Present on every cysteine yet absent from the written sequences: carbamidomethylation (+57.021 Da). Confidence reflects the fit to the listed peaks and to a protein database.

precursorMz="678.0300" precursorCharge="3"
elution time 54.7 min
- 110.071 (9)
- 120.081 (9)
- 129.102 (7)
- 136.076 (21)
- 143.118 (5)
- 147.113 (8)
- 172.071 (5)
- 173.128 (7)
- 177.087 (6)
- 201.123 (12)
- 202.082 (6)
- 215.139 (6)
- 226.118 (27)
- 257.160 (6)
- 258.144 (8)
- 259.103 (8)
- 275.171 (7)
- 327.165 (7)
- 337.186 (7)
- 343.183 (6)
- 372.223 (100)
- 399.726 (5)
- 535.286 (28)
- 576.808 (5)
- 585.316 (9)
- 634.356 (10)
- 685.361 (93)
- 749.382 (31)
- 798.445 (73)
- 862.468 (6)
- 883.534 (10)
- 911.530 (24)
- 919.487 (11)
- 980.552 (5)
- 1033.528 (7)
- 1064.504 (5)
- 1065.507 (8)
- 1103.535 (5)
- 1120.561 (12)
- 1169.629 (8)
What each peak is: y1 +K = 147.11, y2 +Q = 275.17, y3 +P = 372.22, y4 +Y = 535.29, y5 +V = 634.36, y6 +D = 749.38, y7 +I = 862.47, y8 +G = 919.49, y9 +N = 1033.53, y10 +S = 1120.56, b6 = 685.36, b6++ = 343.18, b7 +L = 798.45, b7++ = 399.73, b8 +L = 911.53, b11 +SNG = 1169.63, b11++ = 585.32, y1-H2O = 129.10, y2-H2O = 257.16, y2-NH3 = 258.14, y10-NH3 = 1103.54, b9-H2O = 980.55, b11-NH3++ = 576.81, a8 = 883.53, int(NG) = 172.07, int(LS-CO) = 173.13, int(LS) = 201.12, int(SN) = 202.08, int(IT) = 215.14, int(PQ) = 226.12, int(SNG) = 259.10, imm. Y = 136.08
Potential peptides:
1. QRITADLLSNGIDVYPQK as its M+1 isotope [strong, 90%]
PTMs: none
Molecular formula: C89H147N25O29
Calculated mass: 2030.0797 Da
Matched intensity: 91%
Taxon: Homo sapiens
Order not shown by the fragments: Q1-D6

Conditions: Species: Homo sapiens. The sample: strain: HEK293; material: cells; extract: total proteome; method: SILAC labelling; fraction: 03. The digest was prepared with trypsin. The data were collected using HCD fragmentation.